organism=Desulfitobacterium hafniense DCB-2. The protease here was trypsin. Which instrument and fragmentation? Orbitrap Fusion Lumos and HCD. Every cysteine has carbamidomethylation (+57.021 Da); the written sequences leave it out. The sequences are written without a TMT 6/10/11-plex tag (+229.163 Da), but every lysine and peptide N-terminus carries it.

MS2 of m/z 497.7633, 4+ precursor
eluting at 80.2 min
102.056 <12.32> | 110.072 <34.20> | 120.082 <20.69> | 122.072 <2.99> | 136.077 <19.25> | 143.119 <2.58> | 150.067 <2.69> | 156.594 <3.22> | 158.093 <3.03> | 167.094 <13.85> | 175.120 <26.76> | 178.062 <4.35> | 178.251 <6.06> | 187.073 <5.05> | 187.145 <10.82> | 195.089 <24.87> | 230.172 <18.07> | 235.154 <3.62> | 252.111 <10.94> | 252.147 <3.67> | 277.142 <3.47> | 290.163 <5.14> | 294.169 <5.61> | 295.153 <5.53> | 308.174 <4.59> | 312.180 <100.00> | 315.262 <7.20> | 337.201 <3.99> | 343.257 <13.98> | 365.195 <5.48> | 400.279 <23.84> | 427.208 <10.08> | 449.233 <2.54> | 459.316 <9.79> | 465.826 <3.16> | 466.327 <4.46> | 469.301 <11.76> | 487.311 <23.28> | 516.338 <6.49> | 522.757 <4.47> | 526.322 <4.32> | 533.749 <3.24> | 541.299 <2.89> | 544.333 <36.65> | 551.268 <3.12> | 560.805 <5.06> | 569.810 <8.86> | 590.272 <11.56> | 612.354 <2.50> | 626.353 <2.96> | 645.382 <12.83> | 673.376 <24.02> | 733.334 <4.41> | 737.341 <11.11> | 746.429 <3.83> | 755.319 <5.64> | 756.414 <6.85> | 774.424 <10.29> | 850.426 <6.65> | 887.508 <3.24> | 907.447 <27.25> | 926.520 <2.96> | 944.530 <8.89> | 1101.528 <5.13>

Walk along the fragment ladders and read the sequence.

Precursor (4+) at m/z 497.7633: neutral mass 1987.024 Da.

The y-ion series, read from the C-terminus, with a start of 19.018 (water plus a proton):
y1 175.120: +156.102 = R
y2 312.180: +137.060 = H
y3 427.208: +115.028 = D
y4 590.272: +163.064 = Y
y5 737.341: +147.069 = F
y6 850.426: +113.085 = L/I
y7 907.447: +57.021 = G
y9 1101.528: +194.081 = perhaps G + H (order unknown)
What is left from the last y ion to MH+: 886.50 = an unassigned stretch

b ions read from the N-terminal end; the starting point is a proton (1.007):
b1 343.257: +342.250 = L/I with the terminal +229.16
b2 400.279: +57.022 = G
b3 487.311: +87.032 = S
b4 544.333: +57.022 = G
b5 673.376: +129.043 = E
b6 774.424: +101.048 = T
b7 887.508: +113.084 = L/I
b8 944.530: +57.022 = G

Between the cleavages of b 944.530 and y 907.447, by the precursor mass: 137.06 = H

The match is LGSGETLGHGLFYDHR (calculated mass 1987.011 Da). The ladders do not distinguish L from I.

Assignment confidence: secure, 99%
Peak assignments:
102.056,imm E
110.072,imm H
120.082,imm F
136.077,imm Y
156.594,y(2)^2
158.093,y(1)-NH3
167.094,int(GH-CO)
175.120,y(1)
187.073,int(GE)
195.089,int(GH)
230.172,intact tag
252.111,int(GHG)
294.169,y(2)-H2O
295.153,y(2)-NH3
308.174,int(LGH)
312.180,y(2)
315.262,a(1)
343.257,b(1)
365.195,int(LGHG)
400.279,b(2)
427.208,y(3)
459.316,a(3)
469.301,b(3)-H2O
487.311,b(3)
516.338,a(4)
522.757,y(8)^2
526.322,b(4)-H2O
541.299,b(9)^2
544.333,b(4)
551.268,y(9)^2
560.805,b(10)-H2O^2
569.810,b(10)^2
590.272,y(4)
626.353,b(11)^2
645.382,a(5)
673.376,b(5)
737.341,y(5)
746.429,a(6)
756.414,b(6)-H2O
774.424,b(6)
850.426,y(6)
887.508,b(7)
907.447,y(7)
926.520,b(8)-H2O
944.530,b(8)
1101.528,y(9)